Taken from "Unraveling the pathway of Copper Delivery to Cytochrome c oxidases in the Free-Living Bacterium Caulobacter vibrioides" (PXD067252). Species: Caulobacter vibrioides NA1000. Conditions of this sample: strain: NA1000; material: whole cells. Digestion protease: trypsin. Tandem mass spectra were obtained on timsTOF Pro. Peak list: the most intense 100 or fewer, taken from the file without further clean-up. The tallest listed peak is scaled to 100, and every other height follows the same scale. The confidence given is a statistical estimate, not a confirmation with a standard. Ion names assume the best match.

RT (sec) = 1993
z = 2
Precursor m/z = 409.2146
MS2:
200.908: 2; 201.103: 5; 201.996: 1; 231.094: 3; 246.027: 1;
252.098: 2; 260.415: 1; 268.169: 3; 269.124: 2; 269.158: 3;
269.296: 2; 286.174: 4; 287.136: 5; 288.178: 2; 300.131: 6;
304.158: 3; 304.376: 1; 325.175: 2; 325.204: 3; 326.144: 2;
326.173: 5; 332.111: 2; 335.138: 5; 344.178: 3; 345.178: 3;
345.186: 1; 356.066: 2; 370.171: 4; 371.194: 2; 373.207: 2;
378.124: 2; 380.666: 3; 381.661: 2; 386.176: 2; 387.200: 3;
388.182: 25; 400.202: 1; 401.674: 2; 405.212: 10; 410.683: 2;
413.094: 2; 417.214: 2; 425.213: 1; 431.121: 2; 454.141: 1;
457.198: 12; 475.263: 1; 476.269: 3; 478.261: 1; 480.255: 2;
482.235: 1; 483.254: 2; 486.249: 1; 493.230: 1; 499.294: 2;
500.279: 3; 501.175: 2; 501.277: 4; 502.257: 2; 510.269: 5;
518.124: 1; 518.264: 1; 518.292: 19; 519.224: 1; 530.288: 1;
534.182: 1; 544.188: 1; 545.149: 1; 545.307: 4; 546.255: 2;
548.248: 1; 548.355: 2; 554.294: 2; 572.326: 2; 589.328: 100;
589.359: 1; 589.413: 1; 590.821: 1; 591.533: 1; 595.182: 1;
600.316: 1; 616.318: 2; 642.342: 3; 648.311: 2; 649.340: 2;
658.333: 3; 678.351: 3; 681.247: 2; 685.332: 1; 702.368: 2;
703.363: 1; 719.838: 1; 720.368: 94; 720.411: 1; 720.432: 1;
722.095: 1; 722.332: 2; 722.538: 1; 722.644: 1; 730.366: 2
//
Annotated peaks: 201.103 a2 | 231.094 TE internal | 286.174 AIT internal | 287.136 y2-17 | 304.158 y2 | 326.173 ITE-18 internal | 344.178 ITE internal | 387.200 y3-18 | 388.182 y3-17 | 405.212 y3 | 417.214 MAIT internal | 500.279 y4-18 | 518.292 y4 | 589.328 y5 | 720.368 y6
Possible sequences:
#1 PMAITER	99%
Formula: C34H60N10O11S
Calculated mass: 816.4164 Da
Intensity explained: 63%
Bonds covered: 5 of 6
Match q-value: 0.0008
Taxon: Caulobacter vibrioides